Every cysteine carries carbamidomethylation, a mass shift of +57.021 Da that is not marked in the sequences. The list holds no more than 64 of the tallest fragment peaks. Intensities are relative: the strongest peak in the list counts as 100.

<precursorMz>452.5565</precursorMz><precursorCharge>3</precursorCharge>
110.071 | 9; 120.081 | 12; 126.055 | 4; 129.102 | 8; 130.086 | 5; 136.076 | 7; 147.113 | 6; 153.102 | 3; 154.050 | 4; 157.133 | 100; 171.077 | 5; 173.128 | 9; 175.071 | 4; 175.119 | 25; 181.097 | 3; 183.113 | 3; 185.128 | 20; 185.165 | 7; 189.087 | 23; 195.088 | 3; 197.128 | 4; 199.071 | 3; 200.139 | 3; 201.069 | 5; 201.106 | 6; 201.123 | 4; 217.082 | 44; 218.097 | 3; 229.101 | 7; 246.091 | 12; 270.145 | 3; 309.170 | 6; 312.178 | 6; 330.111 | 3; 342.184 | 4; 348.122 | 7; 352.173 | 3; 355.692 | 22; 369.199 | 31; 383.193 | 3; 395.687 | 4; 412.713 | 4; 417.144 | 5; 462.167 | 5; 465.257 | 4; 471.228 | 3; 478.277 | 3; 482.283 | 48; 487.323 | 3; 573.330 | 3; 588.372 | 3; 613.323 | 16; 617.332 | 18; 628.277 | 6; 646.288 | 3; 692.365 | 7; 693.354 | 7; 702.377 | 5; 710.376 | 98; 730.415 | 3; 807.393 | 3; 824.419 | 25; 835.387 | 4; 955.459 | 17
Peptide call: ALSEMNPMLGHR
Conf.: 99%
Next best: -
Modifications: none; Calculated monoisotopic mass: 1354.6486 Da; Precursor error: -0.7 ppm; Explained intensity: 80%; Bonds covered: 9 of 11
Annotation: 175.12 (y1), 312.18 (y2), 369.20 (y3), 482.28 (y4), 613.32 (y5), 710.38 (y6), 355.69 (y6^2), 824.42 (y7), 412.71 (y7^2), 955.46 (y8), 185.13 (b2), 646.29 (b6), 352.17 (y3-NH3), 465.26 (y4-NH3), 693.35 (y6-NH3), 807.39 (y7-NH3), 383.19 (b4-H2O), 628.28 (b6-H2O), 157.13 (a2), 173.13 (int(LS-CO)), 183.11 (int(LS-H2O)), 189.09 (int(SE-CO)), 195.09 (int(GH)), 199.07 (int(SE-H2O)), 201.11 (int(PM-CO)), 201.12 (int(LS)), 217.08 (int(SE)), 218.10 (int(MN-CO)), 229.10 (int(PM)), 246.09 (int(MN)), 330.11 (int(SEM-H2O)), 342.18 (int(PML)), 348.12 (int(SEM)), 462.17 (int(SEMN)), 110.07 (immonium H)

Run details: Enzymatic digestion was performed using trypsin. Fragmentation: HCD; instrument: Orbitrap Exploris 480.